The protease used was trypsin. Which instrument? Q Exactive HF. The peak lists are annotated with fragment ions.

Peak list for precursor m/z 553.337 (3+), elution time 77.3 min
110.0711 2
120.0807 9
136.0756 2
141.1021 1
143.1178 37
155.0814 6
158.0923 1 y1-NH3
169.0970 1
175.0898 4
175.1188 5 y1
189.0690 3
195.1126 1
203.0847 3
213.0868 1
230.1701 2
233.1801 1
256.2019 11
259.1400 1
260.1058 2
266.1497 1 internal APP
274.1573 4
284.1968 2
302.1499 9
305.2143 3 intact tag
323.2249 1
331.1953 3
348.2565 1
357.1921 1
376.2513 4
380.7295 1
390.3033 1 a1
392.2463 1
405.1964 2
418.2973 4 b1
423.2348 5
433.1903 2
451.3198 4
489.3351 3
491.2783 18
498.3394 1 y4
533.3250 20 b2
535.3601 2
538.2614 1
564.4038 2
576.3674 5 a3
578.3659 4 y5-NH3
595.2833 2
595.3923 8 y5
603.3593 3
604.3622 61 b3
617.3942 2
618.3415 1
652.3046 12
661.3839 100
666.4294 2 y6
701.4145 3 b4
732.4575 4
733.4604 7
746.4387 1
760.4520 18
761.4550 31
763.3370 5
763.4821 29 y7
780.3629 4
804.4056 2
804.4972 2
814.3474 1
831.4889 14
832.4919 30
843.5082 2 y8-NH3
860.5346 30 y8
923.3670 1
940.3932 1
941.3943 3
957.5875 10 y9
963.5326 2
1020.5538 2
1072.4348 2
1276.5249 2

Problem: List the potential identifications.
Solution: [TMTpro]-LDAPPPPAPPLLR, probability 99%

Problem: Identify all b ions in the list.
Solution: b1, b2, b3 and b4.

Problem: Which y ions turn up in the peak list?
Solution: y1, y4, y5, y6, y7, y8 and y9.